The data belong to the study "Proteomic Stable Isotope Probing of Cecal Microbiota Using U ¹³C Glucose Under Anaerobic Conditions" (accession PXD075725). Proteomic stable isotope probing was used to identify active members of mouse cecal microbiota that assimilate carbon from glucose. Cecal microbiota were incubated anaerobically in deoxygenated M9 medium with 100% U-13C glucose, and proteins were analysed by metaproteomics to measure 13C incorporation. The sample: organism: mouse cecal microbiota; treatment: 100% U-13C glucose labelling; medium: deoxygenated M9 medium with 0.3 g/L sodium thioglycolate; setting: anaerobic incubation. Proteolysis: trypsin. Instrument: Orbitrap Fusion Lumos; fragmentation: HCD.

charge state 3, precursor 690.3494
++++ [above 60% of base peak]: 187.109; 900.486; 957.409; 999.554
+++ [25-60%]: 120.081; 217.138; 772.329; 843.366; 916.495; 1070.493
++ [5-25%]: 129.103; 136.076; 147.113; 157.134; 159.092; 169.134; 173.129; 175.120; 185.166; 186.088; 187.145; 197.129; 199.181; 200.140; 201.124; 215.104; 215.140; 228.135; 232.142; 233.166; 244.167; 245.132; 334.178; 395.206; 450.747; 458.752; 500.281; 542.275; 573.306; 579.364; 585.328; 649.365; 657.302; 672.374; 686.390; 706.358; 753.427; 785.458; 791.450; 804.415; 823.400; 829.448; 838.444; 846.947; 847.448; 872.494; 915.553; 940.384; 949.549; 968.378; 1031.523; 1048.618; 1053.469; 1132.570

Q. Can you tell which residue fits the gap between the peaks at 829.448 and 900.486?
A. Delta = 71.038; match: alanine (A) (residue mass 71.037).

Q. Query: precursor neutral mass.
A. M = (m/z − 1.00728) × 3 = 2068.026 Da.

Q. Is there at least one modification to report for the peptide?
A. Nope.

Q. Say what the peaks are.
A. 175.120 y1, 232.142 y2, 395.206 y3, 542.275 y4, 657.302 y5, 772.329 y6, 843.366 y7, 957.409 y8, 1070.493 y9, 215.104 b2, 585.328 b5, 829.448 b7, 900.486 b8, 450.747 b8++, 999.554 b9, 500.281 b9++, 649.365 b12++, 940.384 y8-NH3, 1053.469 y9-NH3, 187.109 a2, 872.494 a8, 186.088 int NA, 200.140 int IN-CO, 228.135 int IN, 120.081 imm. F, 136.076 imm. Y

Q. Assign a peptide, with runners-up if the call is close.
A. DVIKEPFAVINADDFYGR, 99%
Looks chimeric with: IMTDPIADMLTR (2+), giving 245.132 b2, 706.358 y6, 916.495 y8, 1031.523 y9, 1132.570 y10